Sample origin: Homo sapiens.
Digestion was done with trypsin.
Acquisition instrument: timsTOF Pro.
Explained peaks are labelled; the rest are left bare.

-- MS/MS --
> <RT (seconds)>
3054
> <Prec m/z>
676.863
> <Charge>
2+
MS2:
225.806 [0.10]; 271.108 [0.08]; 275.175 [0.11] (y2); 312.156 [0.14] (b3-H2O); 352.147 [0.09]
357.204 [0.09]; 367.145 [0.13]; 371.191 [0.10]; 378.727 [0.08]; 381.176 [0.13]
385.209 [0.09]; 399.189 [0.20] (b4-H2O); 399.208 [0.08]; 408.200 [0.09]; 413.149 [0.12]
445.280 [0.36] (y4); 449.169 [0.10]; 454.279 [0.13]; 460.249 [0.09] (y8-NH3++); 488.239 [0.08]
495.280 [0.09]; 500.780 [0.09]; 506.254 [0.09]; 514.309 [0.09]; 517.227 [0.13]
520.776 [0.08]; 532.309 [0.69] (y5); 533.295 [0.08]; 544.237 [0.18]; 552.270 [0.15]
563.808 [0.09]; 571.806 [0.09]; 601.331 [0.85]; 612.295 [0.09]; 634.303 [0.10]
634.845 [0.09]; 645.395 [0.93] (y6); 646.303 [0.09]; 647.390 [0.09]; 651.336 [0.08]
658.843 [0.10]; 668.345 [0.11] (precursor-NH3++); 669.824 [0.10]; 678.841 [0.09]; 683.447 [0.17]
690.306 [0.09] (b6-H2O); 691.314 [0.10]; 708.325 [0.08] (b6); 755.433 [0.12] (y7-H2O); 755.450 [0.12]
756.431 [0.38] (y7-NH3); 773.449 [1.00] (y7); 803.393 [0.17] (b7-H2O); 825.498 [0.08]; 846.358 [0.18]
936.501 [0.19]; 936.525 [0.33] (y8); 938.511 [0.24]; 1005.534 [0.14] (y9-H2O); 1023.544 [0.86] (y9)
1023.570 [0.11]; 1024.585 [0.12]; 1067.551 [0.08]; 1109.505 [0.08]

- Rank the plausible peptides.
  ESLSYQLSGLQK [high]

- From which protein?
  Lamin-B2 (LMNB2, Q03252), residues 315 to 326.

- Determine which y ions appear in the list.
  y2, y4, y5, y6, y7, y8 and y9.

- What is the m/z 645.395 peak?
  The ion observed at m/z 645.395 is y6. It represents the last 6 residues (LSGLQK), charge 1+.

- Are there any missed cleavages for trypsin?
  Zero missed sites.